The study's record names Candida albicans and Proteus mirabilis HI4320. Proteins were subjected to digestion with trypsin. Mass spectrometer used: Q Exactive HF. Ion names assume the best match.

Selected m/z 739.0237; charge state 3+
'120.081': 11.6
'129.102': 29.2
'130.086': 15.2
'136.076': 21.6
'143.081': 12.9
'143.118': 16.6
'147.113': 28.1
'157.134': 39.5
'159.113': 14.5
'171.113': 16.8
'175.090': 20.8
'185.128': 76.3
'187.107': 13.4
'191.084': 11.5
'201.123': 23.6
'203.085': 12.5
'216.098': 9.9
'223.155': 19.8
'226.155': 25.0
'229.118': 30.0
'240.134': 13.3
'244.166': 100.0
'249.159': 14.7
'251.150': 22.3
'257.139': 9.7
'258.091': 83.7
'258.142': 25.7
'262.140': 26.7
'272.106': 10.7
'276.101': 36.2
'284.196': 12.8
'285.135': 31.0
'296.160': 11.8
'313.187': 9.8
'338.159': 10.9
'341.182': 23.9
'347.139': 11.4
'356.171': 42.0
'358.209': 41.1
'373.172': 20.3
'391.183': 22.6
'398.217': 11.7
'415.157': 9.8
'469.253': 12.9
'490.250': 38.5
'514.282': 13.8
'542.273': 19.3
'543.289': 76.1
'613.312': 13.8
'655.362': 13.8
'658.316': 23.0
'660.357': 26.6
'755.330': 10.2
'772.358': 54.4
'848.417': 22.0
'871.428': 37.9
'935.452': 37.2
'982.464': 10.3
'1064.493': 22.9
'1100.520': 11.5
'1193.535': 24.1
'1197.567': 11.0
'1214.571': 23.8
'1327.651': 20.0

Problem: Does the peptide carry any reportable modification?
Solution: Nope.

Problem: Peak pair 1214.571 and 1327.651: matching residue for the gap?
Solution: The match is leucine or isoleucine (L/I): gap 113.080, residue mass 113.084.

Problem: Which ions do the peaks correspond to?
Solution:
147.11	y1
244.17	y2
358.21	y3
543.29	y5
658.32	y6
772.36	y7
871.43	y8
1214.57	y11
1327.65	y12
276.10	b3
347.14	b4
129.10	y1-H2O
130.09	y1-NH3
226.16	y2-H2O
341.18	y3-NH3
755.33	y7-NH3
982.46	y9-NH3
258.09	b3-H2O
356.17	int AFH
398.22	int FHL
415.16	int NDGQ
469.25	int AFHL
120.08	imm(F)

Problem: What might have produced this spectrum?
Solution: GSMASVAFHLNTQVNDGQNPK, confident
Likely interfering peptide: LAVEESGMGIVEDK/2 at m/z 738.87, with b2 185.13, y2 262.14, b3 284.20, y3 391.18, y4 490.25, y6 660.36, y8 848.42, y9 935.45, y10 1064.49, y11 1193.54